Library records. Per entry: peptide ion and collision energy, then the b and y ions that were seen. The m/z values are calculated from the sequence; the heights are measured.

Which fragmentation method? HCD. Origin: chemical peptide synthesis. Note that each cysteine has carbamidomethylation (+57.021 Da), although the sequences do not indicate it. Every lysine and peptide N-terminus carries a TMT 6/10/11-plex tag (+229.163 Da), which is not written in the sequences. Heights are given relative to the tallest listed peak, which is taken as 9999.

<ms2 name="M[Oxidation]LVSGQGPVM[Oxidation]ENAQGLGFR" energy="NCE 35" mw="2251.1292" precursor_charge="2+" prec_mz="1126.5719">
<mz>175.119 322.187 377.206 379.209 490.290 492.293 549.314 589.358 676.390 677.373 696.340 733.412 748.410 861.470 862.453 918.492 991.496 1015.544 1114.613 1138.531 1334.652 1391.674 1519.732 1576.754 1663.786 1762.854</mz>
<intensity>5219 1087 8910 4348 7392 1957 5869 6523 2174 3479 435 1957 4130 3261 9999 2391 6088 435 1957 1087 1739 3044 652 2391 3479 1087</intensity>
<annotation>"y1" "y2" "b1" "y3" "b2" "y4" "y5" "b3" "b4" "y6" "y13(2+)" "b5" "y7" "b6" "y8" "b7" "y9" "b8" "b9" "y10" "y12" "y13" "y14" "y15" "y16" "y17"</annotation>
</ms2>

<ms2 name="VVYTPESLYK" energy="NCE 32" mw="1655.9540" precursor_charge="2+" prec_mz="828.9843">
<mz>329.239 376.276 428.307 483.279 533.803 539.339 591.370 652.423 692.418 739.455 868.498 918.513 965.551 1005.545 1066.598 1118.630 1229.661 1281.693 1328.730</mz>
<intensity>9999 4499 7900 200 100 3100 4899 900 6000 1899 300 600 6298 500 1700 400 1300 200 1000</intensity>
<annotation>"b1" "y1" "b2" "y6(2+)" "y7(2+)" "y2" "b3" "y3" "b4" "y4" "y5" "b6" "y6" "b7" "y7" "b8" "y8" "b9" "y9"</annotation>
</ms2>

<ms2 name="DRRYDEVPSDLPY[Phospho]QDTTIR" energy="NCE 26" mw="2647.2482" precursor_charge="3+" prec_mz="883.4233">
<mz>175.119 288.203 329.203 345.197 410.735 468.248 490.298 532.770 537.237 582.304 630.830 674.346 731.860 733.384 743.335 788.402 1073.466 1074.486 1079.986 1152.536 1186.550 1237.576 1485.662 1584.731 1713.773</mz>
<intensity>800 100 200 1999 100 3701 1999 1600 100 3000 100 200 9999 300 200 2800 1200 500 1000 700 2500 100 600 200 200</intensity>
<annotation>"y1" "y2" "b3(2+)" "b1" "b4(2+)" "b5(2+)" "y4" "b6(2+)" "y8(2+)" "b7(2+)" "b8(2+)" "b9(2+)" "b10(2+)" "y6" "y12(2+)" "b11(2+)" "y8" "y17(2+)" "b15(2+)" "y18(2+)" "y9" "b18(2+)" "y12" "y13" "y14"</annotation>
</ms2>

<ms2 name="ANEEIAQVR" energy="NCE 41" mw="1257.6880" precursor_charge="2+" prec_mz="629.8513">
<mz>175.119 274.187 301.207 402.246 415.250 473.283 544.293 586.367 673.335 715.410 786.419 844.452 857.457 958.495 985.515</mz>
<intensity>5698 800 1700 600 1400 1100 3300 2400 9999 1500 4299 700 3401 1600 1400</intensity>
<annotation>"y1" "y2" "b1" "y3" "b2" "y4" "b3" "y5" "b4" "y6" "b5" "y7" "b6" "y8" "b7"</annotation>
</ms2>

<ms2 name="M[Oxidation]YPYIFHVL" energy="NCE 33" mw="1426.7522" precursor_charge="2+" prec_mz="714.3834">
<mz>231.170 368.229 377.206 515.298 540.269 599.302 628.382 637.322 648.836 800.385 888.498 913.469 1060.537 1197.596</mz>
<intensity>600 3501 800 1000 1600 8900 200 100 2300 3601 200 6201 9999 100</intensity>
<annotation>"y2" "y3" "b1" "y4" "b2" "b7(2+)" "y5" "b3" "b8(2+)" "b4" "y7" "b5" "b6" "b7"</annotation>
</ms2>

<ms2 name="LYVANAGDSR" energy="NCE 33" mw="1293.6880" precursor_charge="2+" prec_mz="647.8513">
<mz>175.119 262.151 343.254 505.237 506.318 605.386 619.279 676.423 690.317 789.385 790.466 861.503 918.525 952.448 1033.552</mz>
<intensity>600 9999 1999 100 1500 1400 200 1000 700 600 800 500 300 1800 3999</intensity>
<annotation>"y1" "y2" "b1" "y5" "b2" "b3" "y6" "b4" "y7" "y8" "b5" "b6" "b7" "y9" "b8"</annotation>
</ms2>

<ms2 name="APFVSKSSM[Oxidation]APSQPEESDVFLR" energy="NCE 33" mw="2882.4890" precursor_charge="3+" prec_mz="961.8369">
<mz>175.119 288.203 301.207 398.260 435.271 534.340 544.847 545.328 546.272 588.363 631.879 644.397 649.367 702.344 705.397 731.429 736.399 737.862 740.915 789.442 832.958 896.987 994.484 1010.035 1074.556 1077.041 1091.537 1118.072 1120.557 1170.091 1175.585 1219.595 1225.120 1262.751 1292.152 1306.627 1355.196 1403.680 1474.717 1480.823</mz>
<intensity>2700 200 9999 200 700 5497 1300 900 400 1200 1700 900 300 1000 2099 300 1200 300 3200 200 700 3401 200 400 400 100 4099 100 300 100 1100 300 200 200 1800 300 300 2300 500 100</intensity>
<annotation>"y1" "y2" "b1" "b2" "y3" "y4" "b6(2+)" "b3" "y9(2+)" "b7(2+)" "b8(2+)" "b4" "y5" "y12(2+)" "b9(2+)" "b5" "y6" "y13(2+)" "b10(2+)" "b11(2+)" "b12(2+)" "b13(2+)" "y8" "b15(2+)" "b16(2+)" "y17(2+)" "y9" "b17(2+)" "y18(2+)" "y19(2+)" "b18(2+)" "y10" "b19(2+)" "b8" "y21(2+)" "y11" "b21(2+)" "y12" "y13" "b10"</annotation>
</ms2>

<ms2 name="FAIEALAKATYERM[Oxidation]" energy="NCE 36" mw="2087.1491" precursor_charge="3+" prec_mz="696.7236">
<mz>166.053 322.154 377.239 448.276 561.360 607.824 651.913 687.431 690.402 699.884 737.955 761.440 819.487 820.948 856.466 874.524 884.008 945.561</mz>
<intensity>2500 2500 6664 5834 4167 1666 9164 6664 9999 1666 5834 5834 2500 833 1666 1666 6664 1666</intensity>
<annotation>"y1" "y2" "b1" "b2" "b3" "y8(2+)" "b8(2+)" "b9(2+)" "b4" "y10(2+)" "b10(2+)" "b5" "b11(2+)" "y12(2+)" "y13(2+)" "b6" "b12(2+)" "b7"</annotation>
</ms2>

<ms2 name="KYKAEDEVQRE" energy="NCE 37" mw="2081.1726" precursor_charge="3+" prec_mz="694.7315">
<mz>148.060 304.162 432.220 531.289 554.378 587.428 589.897 654.418 660.331 666.852 711.932 748.383 775.358 776.453 825.987 890.016 904.401 975.438</mz>
<intensity>600 800 400 3701 1300 1400 600 1700 6899 700 9999 1100 1800 3999 1600 2400 500 800</intensity>
<annotation>"y1" "y2" "y3" "y4" "b3(2+)" "b1" "b4(2+)" "b5(2+)" "y5" "y9(2+)" "b6(2+)" "y10(2+)" "y6" "b7(2+)" "b8(2+)" "b9(2+)" "y7" "y8"</annotation>
</ms2>

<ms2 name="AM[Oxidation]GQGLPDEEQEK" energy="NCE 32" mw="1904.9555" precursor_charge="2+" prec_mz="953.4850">
<mz>301.207 376.276 448.243 505.318 552.275 633.377 690.344 762.419 803.428 891.462 900.481 1006.489 1015.508 1103.542 1144.551 1216.626 1273.647 1401.652 1458.727 1530.694 1605.763</mz>
<intensity>3999 6098 1500 2199 600 2600 1700 1999 4499 5297 100 600 1500 9999 400 700 2300 400 1200 400 200</intensity>
<annotation>"b1" "y1" "b2" "y2" "y7(2+)" "y3" "b5" "y4" "b6" "y5" "b7" "y6" "b8" "y7" "b9" "y8" "y9" "b11" "y11" "b12" "y12"</annotation>
</ms2>

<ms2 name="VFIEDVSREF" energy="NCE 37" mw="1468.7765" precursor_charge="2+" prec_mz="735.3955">
<mz>166.086 295.129 329.239 441.204 451.230 476.307 538.262 588.335 589.391 637.330 652.856 718.434 752.357 833.461 881.400 932.529 994.484 1019.561 1141.552</mz>
<intensity>600 200 6401 100 500 4099 800 1800 2600 9101 900 2400 1899 9999 1300 1600 1899 900 3798</intensity>
<annotation>"y1" "y2" "b1" "y7(2+)" "y3" "b2" "y4" "b8(2+)" "b3" "y5" "b9(2+)" "b4" "y6" "b5" "y7" "b6" "y8" "b7" "y9"</annotation>
</ms2>

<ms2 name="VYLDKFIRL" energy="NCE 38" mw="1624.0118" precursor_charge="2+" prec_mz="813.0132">
<mz>288.203 329.239 401.287 453.310 492.302 510.824 539.339 548.355 605.386 612.873 648.898 669.415 720.413 747.466 905.613 1020.640 1077.671 1133.724 1224.739 1296.788</mz>
<intensity>1000 7699 800 5698 3601 400 1000 1100 1400 1999 1200 1700 9101 4499 9999 1700 700 1999 500 5200</intensity>
<annotation>"y2" "b1" "y3" "y5(2+)" "b2" "y6(2+)" "b5(2+)" "y4" "b3" "b6(2+)" "y8(2+)" "b7(2+)" "b4" "b8(2+)" "y5" "y6" "b5" "y7" "b6" "y8"</annotation>
</ms2>